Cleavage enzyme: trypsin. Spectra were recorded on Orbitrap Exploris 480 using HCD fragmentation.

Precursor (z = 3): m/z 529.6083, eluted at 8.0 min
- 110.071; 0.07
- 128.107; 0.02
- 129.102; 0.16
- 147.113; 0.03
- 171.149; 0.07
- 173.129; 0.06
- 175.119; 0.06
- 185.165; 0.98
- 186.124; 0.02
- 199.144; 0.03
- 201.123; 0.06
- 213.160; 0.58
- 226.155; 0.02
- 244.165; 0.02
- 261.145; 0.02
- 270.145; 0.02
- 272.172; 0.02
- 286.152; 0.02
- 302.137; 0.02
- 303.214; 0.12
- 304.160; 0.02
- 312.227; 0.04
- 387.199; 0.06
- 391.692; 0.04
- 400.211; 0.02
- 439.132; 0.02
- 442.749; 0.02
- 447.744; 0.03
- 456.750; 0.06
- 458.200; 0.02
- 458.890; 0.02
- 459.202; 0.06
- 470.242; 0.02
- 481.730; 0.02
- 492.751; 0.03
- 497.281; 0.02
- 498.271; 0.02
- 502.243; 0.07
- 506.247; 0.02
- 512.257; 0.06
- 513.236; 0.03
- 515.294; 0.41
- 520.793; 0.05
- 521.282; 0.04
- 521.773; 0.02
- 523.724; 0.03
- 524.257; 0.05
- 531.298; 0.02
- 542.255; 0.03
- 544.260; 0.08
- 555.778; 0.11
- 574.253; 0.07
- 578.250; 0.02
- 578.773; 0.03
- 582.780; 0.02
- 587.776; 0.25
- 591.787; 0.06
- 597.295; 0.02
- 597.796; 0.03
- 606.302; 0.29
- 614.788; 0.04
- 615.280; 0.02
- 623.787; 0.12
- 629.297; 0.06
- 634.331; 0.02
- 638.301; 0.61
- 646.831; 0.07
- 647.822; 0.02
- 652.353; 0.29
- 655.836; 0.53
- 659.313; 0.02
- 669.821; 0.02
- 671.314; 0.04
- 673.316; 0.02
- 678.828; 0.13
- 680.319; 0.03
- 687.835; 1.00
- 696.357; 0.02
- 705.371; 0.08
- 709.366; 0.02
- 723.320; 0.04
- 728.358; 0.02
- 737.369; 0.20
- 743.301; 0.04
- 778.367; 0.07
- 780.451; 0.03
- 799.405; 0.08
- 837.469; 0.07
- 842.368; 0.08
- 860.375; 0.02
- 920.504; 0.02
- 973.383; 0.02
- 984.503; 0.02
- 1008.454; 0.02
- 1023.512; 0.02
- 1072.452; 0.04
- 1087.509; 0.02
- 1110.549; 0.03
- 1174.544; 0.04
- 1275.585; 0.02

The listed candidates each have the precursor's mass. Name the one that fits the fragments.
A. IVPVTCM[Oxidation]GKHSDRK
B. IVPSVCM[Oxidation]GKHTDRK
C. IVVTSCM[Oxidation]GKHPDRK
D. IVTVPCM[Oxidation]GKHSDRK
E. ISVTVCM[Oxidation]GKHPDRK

C, namely IVVTSCM[Oxidation]GKHPDRK. Matched fragment ions of the b and y series: 5 for A, 5 for B, 18 for C, 7 for D and 12 for E.

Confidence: 99%
Assignments:
- 110.071: H immonium
- 129.102: y_1-H2O
- 147.113: y_1
- 171.149: internal VV-CO
- 173.129: internal VT-CO
- 185.165: a_2
- 186.124: internal GK
- 199.144: internal VV
- 201.123: internal VT
- 213.160: b_2
- 303.214: y_2
- 312.227: b_3
- 439.132: internal TSCM[Oxidation]
- 458.890: y_12³⁺
- 492.751: y_8²⁺
- 497.281: y_4-H2O
- 498.271: y_4-NH3
- 506.247: internal HPDR
- 515.294: y_4
- 544.260: y_9²⁺
- 555.778: y_10-CH4SO²⁺
- 578.773: y_10-H2O²⁺
- 587.776: y_10²⁺
- 606.302: y_11-CH4SO²⁺
- 629.297: y_11-H2O²⁺
- 638.301: y_11²⁺
- 652.353: y_5
- 655.836: y_12-CH4SO²⁺
- 678.828: y_12-H2O²⁺
- 687.835: y_12²⁺
- 705.371: y_13-CH4SO²⁺
- 728.358: y_13-H2O²⁺
- 737.369: y_13²⁺
- 780.451: y_6
- 837.469: y_7
- 920.504: y_8-CH4SO
- 984.503: y_8
- 1023.512: y_9-CH4SO
- 1087.509: y_9
- 1110.549: y_10-CH4SO
- 1174.544: y_10
- 1275.585: y_11